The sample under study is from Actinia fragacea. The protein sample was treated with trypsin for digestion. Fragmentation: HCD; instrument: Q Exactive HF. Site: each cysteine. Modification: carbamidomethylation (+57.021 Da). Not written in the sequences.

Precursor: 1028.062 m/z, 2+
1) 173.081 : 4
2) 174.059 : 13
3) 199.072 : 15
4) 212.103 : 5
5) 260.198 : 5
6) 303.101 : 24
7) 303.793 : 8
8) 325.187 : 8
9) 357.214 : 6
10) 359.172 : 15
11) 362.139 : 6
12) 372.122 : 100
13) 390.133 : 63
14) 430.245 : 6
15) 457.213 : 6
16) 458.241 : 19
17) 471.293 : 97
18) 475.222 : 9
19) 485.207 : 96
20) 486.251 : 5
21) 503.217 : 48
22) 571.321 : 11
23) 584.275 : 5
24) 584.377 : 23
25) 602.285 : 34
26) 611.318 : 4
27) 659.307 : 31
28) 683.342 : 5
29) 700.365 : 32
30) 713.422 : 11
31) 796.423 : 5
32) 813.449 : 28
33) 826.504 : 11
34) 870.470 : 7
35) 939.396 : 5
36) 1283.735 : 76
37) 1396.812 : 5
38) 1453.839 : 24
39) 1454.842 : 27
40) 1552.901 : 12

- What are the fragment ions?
  174.059: b1, 212.103: internal-PN, 260.198: y2, 303.101: b2, 325.187: internal-IPN, 357.214: y3-NH3, 359.172: internal-PFN, 362.139: a3, 372.122: b3-H2O, 390.133: b3, 458.241: internal-PFNV, 471.293: y4, 475.222: a4, 485.207: b4-H2O, 503.217: b4, 571.321: internal-PFNVL, 584.275: b5-H2O, 584.377: y5, 602.285: b5, 659.307: b6, 700.365: internal-PFNVLE, 713.422: y6, 826.504: y7, 1283.735: y11, 1396.812: y12, 1453.839: y13, 1454.842: y13 isotope, 1552.901: y14

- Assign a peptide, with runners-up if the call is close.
  (ac)-MESLVGLPFNVLEIPNLK, probability 99%